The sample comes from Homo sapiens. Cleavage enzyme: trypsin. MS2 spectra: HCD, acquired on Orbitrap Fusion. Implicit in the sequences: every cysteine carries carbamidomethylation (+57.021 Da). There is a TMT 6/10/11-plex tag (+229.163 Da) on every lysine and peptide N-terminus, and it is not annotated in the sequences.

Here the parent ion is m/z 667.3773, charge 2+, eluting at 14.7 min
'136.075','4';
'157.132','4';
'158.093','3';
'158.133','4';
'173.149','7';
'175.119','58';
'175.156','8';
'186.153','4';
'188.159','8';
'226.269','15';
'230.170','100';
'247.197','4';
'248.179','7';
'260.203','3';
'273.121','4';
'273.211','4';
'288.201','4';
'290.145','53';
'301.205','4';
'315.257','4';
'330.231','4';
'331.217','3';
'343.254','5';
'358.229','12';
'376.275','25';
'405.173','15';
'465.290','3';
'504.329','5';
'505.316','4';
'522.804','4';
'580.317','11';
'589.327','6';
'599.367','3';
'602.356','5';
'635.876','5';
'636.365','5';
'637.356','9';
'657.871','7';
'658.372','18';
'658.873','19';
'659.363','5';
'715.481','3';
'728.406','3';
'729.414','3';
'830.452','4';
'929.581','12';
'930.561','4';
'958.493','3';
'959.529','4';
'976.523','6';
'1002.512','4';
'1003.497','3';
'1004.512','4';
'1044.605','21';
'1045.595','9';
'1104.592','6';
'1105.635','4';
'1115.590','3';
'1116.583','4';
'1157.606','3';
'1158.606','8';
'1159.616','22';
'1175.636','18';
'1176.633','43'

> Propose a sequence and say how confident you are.
QKVDDDR [high]

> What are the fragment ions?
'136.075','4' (n/a);
'157.132','4' (n/a);
'158.093','3' (y1-NH3);
'158.133','4' (n/a);
'173.149','7' (n/a);
'175.119','58' (y1);
'175.156','8' (n/a);
'186.153','4' (n/a);
'188.159','8' (n/a);
'226.269','15' (n/a);
'230.170','100' (tag ion);
'247.197','4' (n/a);
'248.179','7' (n/a);
'260.203','3' (n/a);
'273.121','4' (y2-NH3);
'273.211','4' (n/a);
'288.201','4' (n/a);
'290.145','53' (y2);
'301.205','4' (n/a);
'315.257','4' (n/a);
'330.231','4' (a1);
'331.217','3' (n/a);
'343.254','5' (n/a);
'358.229','12' (b1);
'376.275','25' (n/a);
'405.173','15' (y3);
'465.290','3' (b4++);
'504.329','5' (n/a);
'505.316','4' (n/a);
'522.804','4' (b5++);
'580.317','11' (b6++);
'589.327','6' (n/a);
'599.367','3' (n/a);
'602.356','5' (n/a);
'635.876','5' (n/a);
'636.365','5' (n/a);
'637.356','9' (n/a);
'657.871','7' (n/a);
'658.372','18' (parent-H2O++);
'658.873','19' (parent-NH3++);
'659.363','5' (n/a);
'715.481','3' (b2);
'728.406','3' (n/a);
'729.414','3' (n/a);
'830.452','4' (n/a);
'929.581','12' (b4);
'930.561','4' (n/a);
'958.493','3' (n/a);
'959.529','4' (n/a);
'976.523','6' (y6);
'1002.512','4' (n/a);
'1003.497','3' (n/a);
'1004.512','4' (n/a);
'1044.605','21' (b5);
'1045.595','9' (n/a);
'1104.592','6' (n/a);
'1105.635','4' (n/a);
'1115.590','3' (n/a);
'1116.583','4' (n/a);
'1157.606','3' (n/a);
'1158.606','8' (n/a);
'1159.616','22' (b6);
'1175.636','18' (n/a);
'1176.633','43' (n/a)

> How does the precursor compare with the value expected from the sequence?
Referenced to the computed m/z of 667.3774, the error is -0.2 ppm.